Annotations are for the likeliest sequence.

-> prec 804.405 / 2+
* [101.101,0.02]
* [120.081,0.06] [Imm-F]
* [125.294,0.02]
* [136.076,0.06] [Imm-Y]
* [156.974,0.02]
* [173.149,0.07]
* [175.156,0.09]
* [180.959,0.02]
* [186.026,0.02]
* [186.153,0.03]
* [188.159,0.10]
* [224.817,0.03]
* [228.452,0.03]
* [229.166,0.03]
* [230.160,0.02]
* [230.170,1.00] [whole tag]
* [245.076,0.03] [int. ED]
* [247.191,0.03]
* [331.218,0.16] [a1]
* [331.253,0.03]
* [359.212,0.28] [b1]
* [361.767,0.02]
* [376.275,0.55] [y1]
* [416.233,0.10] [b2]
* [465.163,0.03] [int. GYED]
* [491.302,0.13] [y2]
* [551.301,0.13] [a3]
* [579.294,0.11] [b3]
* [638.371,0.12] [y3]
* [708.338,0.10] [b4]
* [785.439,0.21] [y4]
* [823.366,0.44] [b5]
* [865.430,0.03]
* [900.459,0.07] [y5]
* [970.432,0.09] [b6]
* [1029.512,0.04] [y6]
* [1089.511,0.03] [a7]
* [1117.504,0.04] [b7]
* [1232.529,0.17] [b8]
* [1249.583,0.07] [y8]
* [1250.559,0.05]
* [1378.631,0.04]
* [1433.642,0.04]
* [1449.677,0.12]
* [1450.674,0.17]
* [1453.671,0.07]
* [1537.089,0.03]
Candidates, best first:
1. (tmt)-EGYEDFFDK(tmt) - confident, 99%
Modified residues: a TMT 6/10/11-plex tag on the N-terminus and a TMT 6/10/11-plex tag on K9
Chemical formula: C69[13C]8H108N12[15N]2O23
Theoretical neutral mass: 1606.7921 Da
Bond coverage: 8 of 8
Precursor neutral mass: 1606.795 Da
Order not fixed by the main ion series: none

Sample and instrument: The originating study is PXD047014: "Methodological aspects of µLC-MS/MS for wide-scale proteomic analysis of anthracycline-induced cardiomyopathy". The sample comes from Oryctolagus cuniculus. LV myocardium lysed in SDC/urea, TCEP/MMTS, acetone precipitation, Lys-C/trypsin digestion, TMT 10-plex labelling and pooling, high-pH reversed-phase fractionation, microflow (HALO C18, 1 mm) or nanoflow LC on Q Exactive Plus, positive mode MS2. Recorded for this sample: strain: New Zealand White; material: left ventricular myocardium; tmt channels: daunorubicin-treated and saline control, 3 animals each. The sample was digested using trypsin. The fragmentation method was HCD.